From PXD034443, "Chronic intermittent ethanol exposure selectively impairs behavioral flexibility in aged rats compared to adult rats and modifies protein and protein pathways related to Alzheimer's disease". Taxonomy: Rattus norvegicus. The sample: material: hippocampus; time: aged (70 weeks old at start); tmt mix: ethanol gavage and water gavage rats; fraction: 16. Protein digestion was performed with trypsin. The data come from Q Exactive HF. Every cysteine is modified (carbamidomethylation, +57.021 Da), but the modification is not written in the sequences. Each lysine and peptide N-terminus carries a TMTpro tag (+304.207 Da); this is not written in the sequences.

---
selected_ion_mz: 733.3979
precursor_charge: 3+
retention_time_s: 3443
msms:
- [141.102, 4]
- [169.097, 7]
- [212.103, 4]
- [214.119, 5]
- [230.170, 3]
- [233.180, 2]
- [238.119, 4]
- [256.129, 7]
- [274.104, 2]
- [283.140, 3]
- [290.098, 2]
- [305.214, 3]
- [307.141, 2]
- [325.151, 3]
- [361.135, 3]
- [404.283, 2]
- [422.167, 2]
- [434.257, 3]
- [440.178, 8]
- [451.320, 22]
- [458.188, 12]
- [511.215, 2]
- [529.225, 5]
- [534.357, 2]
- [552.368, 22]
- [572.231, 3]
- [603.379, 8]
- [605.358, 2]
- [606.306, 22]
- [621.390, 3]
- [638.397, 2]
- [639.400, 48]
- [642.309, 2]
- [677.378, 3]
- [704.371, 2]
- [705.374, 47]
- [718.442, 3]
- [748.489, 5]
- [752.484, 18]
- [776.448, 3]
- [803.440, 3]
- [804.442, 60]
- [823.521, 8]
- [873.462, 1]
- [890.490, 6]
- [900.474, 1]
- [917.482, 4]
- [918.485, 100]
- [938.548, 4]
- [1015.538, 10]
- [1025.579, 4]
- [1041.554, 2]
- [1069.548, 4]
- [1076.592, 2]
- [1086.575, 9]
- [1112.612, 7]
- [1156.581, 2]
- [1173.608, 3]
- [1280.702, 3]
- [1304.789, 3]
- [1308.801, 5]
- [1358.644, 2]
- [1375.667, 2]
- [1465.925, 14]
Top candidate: EGDVVNPASSDALSTK, probability 99%
PTMs: only the fixed ones; Elemental formula: C81[13C]14H158N20[15N]4O34; Calculated monoisotopic mass: 2197.1723 Da; Error: -0.2 ppm; Bonds covered: 14 of 15; Source protein: WD repeat-containing protein 44 (Wdr44, Q9R037); Position in protein: 178-193; Precursor neutral mass: 2197.172 Da
Fragment ions:
y1 +K 451.320
y2 +T 552.368
y3 +S 639.400
y4 +L 752.484
y5 +A 823.521
y6 +D 938.548
y7 +S 1025.579
y8 +S 1112.612
y10 +PA 1280.702
b1 +E 434.257
b3 +GD 606.306
b4 +V 705.374
b5 +V 804.442
b6 +N 918.485
b7 +P 1015.538
b8 +A 1086.575
b9 +S 1173.608
b11 +SD 1375.667
y2-18 534.357
y3-18 621.390
b6-18 900.474
b8-17 1069.548
b9-17 1156.581
b11-17 1358.644
a4 677.378
a5 776.448
a6 890.490
internal-PA-28 141.102
internal-PA 169.097
internal-NP 212.103
internal-VN 214.119
internal-PAS-18 238.119
internal-PAS 256.129
internal-SDA 274.104
internal-NPA 283.140
internal-SSD 290.098
internal-ASSD 361.135
internal-PASSD 458.188
internal-PASSDA 529.225
tag ion 305.214